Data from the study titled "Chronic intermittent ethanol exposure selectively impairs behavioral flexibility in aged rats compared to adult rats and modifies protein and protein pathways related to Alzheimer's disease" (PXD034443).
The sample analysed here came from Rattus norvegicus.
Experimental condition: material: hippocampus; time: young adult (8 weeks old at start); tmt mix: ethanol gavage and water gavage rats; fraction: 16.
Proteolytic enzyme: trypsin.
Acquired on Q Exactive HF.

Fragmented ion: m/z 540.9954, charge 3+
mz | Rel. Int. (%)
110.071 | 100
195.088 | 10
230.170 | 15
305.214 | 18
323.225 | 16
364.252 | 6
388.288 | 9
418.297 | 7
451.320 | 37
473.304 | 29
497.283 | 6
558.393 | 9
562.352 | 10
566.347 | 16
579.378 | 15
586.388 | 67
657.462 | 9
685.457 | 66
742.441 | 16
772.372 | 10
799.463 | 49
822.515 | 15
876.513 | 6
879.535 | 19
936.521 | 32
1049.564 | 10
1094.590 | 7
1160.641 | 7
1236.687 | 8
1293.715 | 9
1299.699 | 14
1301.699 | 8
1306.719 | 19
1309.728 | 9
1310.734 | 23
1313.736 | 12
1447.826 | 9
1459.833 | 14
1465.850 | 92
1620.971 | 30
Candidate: [TMTpro]-PALVHGYQK[TMTpro]
Conf.: 0.99
Modified residues: a TMTpro tag on the N-terminus and a TMTpro tag on K9
Elemental formula: C63[13C]14H123N15[15N]4O18
Bond coverage: 7 of 8
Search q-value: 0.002
Species: Rattus norvegicus
Observed mass: 1619.964 Da
Explained peaks: 110.071 (H immonium) | 586.388 (b(3)+) | 685.457 (b(4)+) | 799.463 (y(4)+) | 451.320 (y(1)+) | 936.521 (y(5)+) | 1620.971 (parent+) | 473.304 (b(2)+) | 879.535 (b(6)+) | 305.214 (whole tag) | 742.441 (y(3)+) | 579.378 (y(2)+) | 822.515 (b(5)+) | 195.088 (HG internal) | 562.352 (y(2)-NH3+) | 558.393 (a(3)+) | 657.462 (a(4)+)